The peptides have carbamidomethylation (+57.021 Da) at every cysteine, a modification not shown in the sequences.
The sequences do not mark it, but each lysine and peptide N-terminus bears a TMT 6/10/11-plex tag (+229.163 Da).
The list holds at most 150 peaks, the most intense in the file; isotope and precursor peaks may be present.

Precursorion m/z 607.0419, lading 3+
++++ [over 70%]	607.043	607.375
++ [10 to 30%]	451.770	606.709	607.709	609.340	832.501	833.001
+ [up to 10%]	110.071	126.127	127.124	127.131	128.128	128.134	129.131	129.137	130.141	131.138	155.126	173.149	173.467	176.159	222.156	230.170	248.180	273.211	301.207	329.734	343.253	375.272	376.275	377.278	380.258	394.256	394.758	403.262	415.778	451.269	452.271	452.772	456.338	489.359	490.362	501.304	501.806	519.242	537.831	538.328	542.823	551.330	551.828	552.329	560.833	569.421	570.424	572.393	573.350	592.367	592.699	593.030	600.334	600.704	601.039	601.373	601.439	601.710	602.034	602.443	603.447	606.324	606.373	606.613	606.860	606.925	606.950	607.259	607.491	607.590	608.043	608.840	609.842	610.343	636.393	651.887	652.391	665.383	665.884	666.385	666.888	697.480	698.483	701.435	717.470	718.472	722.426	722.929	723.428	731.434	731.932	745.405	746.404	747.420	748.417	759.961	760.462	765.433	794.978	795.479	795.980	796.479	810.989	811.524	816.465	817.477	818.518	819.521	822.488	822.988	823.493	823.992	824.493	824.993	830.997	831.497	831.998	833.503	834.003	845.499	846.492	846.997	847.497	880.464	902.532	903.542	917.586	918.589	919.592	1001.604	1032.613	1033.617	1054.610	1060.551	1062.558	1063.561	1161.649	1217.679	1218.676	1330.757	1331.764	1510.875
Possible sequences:
#1 AKEDVTDLLK [0.99]
Molecular formula: C73[13C]12H146N15[15N]3O24 | Calculated monoisotopic mass: 1818.1071 Da | Mass error: -1.8 ppm | Explained intensity: 76% | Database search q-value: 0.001 | Observed mass: 1818.104 Da
Interpreted peaks: tag reporter 126.13; tag reporter 127.12; tag reporter 127.13; tag reporter 128.13; tag reporter 128.13; tag reporter 129.13; tag reporter 129.14; tag reporter 130.14; tag reporter 131.14; intact tag 230.17; a1 273.21; b1 301.21; b2 2+ 329.73; y1 376.28; y1 13C 377.28; b3 2+ 394.26; b3 2+ 13C 394.76; b4 2+ 451.77; b4 2+ 13C 452.27; b4 2+ 13C2 452.77; y2 489.36; y2 13C 490.36; b5 2+ 501.30; b5 2+ 13C 501.81; b6-H2O 2+ 542.82; b6 2+ 551.83; b6 2+ 13C 552.33; b7-H2O 2+ 600.33; precursor-H2O 3+ 601.04; precursor-H2O 3+ 13C 601.37; precursor-H2O 3+ 13C2 601.71; y3 602.44; y3 13C 603.45; precursor 3+ 607.04; precursor 3+ 13C 607.38; precursor 3+ 13C2 607.71; precursor 3+ 13C3 608.04; b7 2+ 609.34; b7 2+ 13C 609.84; b7 2+ 13C2 610.34; b8 2+ 665.88; b8 2+ 13C 666.39; b8 2+ 13C2 666.89; y4 717.47; y4 13C 718.47; b9 2+ 722.43; b9 2+ 13C 722.93; b9 2+ 13C2 723.43; y9 2+ 759.96; y9 2+ 13C 760.46; y5 818.52; y5 13C 819.52; b4 902.53; b4 13C 903.54; y6 917.59; y6 13C 918.59; y6 13C2 919.59; b5 1001.60; y7 1032.61; y7 13C 1033.62; y8 1161.65; b7 1217.68; b7 13C 1218.68; b8 1330.76; b8 13C 1331.76

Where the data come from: This sample is of Thermochaetoides thermophila origin. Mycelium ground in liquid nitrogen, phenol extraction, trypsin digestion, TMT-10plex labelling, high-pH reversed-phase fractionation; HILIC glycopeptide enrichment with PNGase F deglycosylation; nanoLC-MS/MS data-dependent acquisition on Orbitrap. The digesting enzyme was trypsin. How were the spectra acquired? On Q Exactive Plus, using HCD.